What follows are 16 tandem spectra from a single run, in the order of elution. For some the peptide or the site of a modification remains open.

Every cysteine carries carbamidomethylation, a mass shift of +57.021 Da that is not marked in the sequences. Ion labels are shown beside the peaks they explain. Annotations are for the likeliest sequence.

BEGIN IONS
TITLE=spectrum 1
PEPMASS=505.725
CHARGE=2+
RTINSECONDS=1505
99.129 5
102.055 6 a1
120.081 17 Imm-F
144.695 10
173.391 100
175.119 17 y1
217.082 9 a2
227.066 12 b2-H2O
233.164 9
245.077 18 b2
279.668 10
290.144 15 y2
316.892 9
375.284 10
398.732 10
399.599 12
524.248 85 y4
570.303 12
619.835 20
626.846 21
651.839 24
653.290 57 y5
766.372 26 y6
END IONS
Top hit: EDLESFDR, probability 0.99

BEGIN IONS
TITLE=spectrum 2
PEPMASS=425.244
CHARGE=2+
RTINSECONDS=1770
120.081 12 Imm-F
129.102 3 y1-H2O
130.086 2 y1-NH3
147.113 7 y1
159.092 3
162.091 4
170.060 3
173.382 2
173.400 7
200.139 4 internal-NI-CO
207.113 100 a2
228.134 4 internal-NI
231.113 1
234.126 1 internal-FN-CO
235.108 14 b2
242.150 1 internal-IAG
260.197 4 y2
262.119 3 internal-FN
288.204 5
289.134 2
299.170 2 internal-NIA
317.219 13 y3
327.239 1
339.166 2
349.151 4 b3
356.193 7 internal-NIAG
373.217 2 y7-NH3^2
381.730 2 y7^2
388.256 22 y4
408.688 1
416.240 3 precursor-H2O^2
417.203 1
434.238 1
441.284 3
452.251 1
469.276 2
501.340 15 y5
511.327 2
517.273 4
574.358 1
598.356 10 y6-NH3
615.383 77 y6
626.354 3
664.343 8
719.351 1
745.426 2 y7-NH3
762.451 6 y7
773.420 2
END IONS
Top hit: SFNIAGLK, probability 0.99

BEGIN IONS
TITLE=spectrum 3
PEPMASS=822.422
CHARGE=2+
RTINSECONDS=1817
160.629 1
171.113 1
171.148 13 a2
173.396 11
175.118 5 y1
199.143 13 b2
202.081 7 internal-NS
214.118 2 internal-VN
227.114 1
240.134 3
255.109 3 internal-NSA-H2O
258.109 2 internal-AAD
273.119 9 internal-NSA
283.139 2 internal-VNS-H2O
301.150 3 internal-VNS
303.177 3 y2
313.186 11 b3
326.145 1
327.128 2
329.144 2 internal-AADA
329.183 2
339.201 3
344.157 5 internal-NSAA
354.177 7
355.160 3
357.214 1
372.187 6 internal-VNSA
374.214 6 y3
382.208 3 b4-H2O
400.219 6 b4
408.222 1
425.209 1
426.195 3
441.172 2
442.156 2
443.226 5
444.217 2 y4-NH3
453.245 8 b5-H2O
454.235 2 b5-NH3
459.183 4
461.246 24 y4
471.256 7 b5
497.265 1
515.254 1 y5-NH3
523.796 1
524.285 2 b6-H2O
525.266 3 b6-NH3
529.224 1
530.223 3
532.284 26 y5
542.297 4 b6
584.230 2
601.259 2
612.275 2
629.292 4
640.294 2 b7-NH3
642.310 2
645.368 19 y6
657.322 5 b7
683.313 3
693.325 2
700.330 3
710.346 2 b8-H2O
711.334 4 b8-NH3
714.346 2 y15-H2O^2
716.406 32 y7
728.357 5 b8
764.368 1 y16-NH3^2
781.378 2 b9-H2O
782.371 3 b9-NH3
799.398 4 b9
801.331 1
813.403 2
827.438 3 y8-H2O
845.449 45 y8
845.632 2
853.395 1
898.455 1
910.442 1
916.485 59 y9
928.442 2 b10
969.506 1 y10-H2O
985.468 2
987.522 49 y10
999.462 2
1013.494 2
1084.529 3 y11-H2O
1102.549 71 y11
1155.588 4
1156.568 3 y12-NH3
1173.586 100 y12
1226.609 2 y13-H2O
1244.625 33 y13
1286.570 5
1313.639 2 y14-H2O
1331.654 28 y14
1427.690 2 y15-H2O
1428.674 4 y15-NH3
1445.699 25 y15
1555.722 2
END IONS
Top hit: VVNSAADAAEALASAQR, probability 0.99

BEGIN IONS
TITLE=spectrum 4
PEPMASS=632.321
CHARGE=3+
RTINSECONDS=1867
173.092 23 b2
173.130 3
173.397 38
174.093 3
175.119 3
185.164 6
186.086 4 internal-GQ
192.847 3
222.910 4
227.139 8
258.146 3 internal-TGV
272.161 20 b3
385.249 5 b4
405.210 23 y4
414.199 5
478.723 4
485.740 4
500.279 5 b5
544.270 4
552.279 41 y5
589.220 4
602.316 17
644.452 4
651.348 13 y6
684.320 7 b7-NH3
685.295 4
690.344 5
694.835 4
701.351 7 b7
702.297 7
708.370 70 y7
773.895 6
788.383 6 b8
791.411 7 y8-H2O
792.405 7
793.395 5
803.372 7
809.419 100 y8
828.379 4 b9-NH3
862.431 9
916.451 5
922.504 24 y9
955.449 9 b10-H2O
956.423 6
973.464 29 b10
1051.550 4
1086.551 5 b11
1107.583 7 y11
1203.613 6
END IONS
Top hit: TAVIDNSSGQITGVFSNGK, probability 0.99

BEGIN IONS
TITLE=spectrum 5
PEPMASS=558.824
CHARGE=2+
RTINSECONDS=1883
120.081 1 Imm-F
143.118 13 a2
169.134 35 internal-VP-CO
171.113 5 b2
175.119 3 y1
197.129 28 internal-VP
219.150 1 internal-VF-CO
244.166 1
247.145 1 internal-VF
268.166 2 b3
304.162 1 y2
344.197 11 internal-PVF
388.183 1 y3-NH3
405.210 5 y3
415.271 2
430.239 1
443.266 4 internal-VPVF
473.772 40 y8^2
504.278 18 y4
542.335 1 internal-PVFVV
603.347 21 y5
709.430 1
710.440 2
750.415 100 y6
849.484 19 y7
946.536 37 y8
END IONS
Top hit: AVPVFVVTER, probability 0.99

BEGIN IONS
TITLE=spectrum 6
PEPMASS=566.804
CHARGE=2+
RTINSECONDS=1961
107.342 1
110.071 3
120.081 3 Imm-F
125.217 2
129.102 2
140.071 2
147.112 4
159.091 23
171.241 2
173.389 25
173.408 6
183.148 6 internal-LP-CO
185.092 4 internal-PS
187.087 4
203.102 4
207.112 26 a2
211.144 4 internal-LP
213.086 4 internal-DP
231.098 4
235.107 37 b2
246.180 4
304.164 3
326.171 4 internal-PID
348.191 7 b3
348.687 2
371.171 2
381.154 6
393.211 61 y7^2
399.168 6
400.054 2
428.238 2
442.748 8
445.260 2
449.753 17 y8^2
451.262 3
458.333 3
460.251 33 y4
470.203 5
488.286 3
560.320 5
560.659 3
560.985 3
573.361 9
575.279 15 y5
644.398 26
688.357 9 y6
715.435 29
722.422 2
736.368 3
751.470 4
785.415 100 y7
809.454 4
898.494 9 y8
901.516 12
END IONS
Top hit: SFLPIDPSTR, probability 0.99
Likely interfering peptide: ETWAADLVVK, 2+, precursor 566.31. Ions: y1 147.112, b2 231.098, y2 246.180, y4 458.333, y5 573.361, y6 644.398, y7 715.435, y8 901.516

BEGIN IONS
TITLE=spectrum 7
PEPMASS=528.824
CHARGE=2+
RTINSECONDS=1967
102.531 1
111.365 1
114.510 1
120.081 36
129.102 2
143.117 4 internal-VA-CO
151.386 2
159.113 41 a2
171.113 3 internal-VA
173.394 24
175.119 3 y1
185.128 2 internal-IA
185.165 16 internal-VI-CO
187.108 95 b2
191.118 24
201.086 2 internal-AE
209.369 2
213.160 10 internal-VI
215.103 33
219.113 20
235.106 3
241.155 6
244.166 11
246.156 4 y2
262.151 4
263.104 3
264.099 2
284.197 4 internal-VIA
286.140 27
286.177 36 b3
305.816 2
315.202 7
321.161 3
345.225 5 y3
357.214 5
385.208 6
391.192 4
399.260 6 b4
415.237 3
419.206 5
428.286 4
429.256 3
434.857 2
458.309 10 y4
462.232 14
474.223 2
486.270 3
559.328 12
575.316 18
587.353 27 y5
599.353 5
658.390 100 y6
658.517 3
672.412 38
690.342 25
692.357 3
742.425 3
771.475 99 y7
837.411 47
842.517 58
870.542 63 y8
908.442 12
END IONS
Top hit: SVVIAELVAR, probability 0.99

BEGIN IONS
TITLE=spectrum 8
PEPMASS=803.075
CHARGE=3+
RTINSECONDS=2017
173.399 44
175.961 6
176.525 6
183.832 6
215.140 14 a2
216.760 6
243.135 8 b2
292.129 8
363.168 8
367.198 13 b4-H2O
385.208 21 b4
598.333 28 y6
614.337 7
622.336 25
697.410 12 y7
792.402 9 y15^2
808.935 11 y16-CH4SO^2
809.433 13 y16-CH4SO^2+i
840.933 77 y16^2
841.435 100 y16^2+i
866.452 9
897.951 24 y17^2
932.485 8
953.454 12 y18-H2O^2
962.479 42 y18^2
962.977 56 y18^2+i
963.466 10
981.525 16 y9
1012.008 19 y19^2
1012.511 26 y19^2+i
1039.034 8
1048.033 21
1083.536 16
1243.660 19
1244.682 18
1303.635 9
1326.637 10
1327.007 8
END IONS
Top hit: ELAAVENPGGELM[+15.9949]VHFVPGPATR, probability 0.90

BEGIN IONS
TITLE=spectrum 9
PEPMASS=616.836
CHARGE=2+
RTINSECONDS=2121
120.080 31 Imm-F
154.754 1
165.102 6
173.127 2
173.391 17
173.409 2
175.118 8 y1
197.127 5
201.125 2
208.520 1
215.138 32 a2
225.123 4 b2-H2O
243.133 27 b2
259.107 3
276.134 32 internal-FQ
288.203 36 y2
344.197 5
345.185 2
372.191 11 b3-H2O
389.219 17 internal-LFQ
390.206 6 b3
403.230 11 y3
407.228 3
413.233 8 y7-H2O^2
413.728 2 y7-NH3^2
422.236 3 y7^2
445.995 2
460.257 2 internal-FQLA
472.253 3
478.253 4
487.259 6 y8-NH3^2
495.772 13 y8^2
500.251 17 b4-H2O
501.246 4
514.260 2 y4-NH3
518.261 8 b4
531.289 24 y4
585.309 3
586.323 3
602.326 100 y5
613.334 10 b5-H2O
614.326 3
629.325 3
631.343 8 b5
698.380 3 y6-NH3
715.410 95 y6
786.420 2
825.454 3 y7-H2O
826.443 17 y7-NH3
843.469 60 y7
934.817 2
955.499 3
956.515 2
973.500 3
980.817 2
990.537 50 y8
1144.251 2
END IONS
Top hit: ELFQLAQDIR, probability 0.99

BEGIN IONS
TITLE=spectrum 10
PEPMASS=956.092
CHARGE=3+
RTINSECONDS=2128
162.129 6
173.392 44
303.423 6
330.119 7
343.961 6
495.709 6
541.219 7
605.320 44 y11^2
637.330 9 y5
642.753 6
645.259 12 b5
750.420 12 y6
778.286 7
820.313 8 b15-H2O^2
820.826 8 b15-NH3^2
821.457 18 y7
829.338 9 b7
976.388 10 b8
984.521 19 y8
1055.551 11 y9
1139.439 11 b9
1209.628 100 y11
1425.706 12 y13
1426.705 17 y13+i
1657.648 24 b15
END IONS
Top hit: TYHENPSM[+15.9949]YGSSASEPGAYAIDLFSR, probability 0.90

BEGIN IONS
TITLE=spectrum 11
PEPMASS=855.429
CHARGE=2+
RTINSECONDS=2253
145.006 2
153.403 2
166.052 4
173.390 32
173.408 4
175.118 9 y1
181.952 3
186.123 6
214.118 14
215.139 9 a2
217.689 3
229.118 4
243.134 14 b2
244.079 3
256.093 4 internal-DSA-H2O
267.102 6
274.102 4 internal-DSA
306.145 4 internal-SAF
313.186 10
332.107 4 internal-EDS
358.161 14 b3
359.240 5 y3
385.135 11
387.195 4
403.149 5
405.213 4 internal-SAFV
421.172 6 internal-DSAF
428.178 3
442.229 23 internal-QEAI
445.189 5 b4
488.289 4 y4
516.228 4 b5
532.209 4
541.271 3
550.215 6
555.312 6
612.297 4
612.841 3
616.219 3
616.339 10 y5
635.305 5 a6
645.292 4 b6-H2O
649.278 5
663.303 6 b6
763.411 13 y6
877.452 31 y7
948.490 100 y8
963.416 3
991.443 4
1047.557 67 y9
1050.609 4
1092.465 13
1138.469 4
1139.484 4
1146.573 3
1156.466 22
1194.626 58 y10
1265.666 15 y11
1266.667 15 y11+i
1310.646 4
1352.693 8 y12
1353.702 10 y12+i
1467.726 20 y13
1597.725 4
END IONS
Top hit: IEDSAFVANFQEAIR, probability 0.99

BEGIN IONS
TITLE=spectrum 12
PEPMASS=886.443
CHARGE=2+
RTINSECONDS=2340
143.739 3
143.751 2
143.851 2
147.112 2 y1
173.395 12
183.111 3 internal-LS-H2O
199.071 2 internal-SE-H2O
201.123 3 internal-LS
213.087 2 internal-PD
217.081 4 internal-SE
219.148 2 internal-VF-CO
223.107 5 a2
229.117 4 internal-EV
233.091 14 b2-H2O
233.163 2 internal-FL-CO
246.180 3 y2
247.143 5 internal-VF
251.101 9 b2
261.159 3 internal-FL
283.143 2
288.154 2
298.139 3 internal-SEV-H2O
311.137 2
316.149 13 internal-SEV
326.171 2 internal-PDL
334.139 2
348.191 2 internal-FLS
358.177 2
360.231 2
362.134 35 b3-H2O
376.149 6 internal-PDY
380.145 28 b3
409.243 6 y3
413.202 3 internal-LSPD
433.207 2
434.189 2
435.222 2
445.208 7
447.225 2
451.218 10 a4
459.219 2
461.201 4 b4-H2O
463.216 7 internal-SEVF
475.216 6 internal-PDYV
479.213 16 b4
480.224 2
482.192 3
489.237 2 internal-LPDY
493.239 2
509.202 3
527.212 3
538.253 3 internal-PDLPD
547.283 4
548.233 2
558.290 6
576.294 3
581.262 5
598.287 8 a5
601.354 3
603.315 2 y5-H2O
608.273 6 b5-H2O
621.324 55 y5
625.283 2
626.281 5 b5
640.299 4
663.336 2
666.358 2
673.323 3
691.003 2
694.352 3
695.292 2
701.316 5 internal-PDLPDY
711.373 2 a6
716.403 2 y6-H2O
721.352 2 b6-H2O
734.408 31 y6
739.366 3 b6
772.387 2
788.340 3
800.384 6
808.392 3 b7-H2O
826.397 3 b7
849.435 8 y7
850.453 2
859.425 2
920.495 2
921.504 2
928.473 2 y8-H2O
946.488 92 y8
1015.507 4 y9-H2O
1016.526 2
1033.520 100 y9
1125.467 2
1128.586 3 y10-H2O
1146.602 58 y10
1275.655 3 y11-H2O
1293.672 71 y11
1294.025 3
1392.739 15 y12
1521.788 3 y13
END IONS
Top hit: YSEVFLSPDLPDYVK, probability 0.99

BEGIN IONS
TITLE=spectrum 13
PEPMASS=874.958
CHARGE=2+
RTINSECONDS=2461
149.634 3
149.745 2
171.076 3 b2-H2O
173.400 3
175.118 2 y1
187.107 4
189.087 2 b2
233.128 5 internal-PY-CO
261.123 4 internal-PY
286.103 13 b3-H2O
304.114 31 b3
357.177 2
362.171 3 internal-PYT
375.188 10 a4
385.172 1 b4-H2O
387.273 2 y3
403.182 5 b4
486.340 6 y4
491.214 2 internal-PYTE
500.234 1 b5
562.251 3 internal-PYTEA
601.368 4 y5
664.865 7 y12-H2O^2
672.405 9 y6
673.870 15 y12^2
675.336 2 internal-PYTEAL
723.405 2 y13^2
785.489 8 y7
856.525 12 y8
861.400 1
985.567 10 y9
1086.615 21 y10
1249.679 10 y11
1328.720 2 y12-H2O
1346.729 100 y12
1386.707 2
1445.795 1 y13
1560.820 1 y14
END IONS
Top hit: STDVPYTEALADVLVR, probability 0.99

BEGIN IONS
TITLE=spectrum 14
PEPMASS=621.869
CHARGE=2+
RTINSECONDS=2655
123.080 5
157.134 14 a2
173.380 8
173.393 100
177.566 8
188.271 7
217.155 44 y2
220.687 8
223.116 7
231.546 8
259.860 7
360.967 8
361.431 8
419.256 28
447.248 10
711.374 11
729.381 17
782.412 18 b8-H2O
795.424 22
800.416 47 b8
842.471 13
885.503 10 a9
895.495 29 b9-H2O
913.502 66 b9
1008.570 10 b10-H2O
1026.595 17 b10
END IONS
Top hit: ALSGTQIELIVV, probability 0.90

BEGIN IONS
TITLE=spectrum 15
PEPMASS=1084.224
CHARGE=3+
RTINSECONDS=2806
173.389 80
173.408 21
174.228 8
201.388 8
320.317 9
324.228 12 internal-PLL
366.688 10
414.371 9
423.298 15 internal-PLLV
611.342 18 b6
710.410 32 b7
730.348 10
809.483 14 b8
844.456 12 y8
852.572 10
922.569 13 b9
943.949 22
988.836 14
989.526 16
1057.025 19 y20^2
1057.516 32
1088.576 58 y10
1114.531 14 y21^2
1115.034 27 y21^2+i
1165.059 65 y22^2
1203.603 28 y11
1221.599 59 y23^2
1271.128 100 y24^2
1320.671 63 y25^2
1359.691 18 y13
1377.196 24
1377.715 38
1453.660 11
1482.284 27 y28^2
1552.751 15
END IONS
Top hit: GTEPLLVVLTDARPNEADGVDPFVAALDEAR, probability 0.90

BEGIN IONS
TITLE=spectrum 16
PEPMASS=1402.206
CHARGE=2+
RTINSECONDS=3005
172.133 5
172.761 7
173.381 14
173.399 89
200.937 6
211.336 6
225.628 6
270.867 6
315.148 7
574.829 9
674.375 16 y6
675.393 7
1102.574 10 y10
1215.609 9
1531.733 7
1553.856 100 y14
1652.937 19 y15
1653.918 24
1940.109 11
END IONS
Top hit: GSGISSDMESTVVPQLLAEIDGVETLR, probability 0.60

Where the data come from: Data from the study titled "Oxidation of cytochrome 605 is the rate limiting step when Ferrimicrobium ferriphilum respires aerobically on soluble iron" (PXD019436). Taxonomy: Ferrimicrobium acidiphilum DSM 19497. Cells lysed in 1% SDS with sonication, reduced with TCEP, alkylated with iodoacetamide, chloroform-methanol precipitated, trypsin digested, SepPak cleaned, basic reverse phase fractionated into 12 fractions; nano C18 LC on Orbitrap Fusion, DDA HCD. The sample: run type: fraction series; strain: DSM 19497; material: cells; fraction: basic reverse phase fraction 10. For digestion, trypsin was used. MS/MS on Orbitrap Fusion, fragmentation by HCD.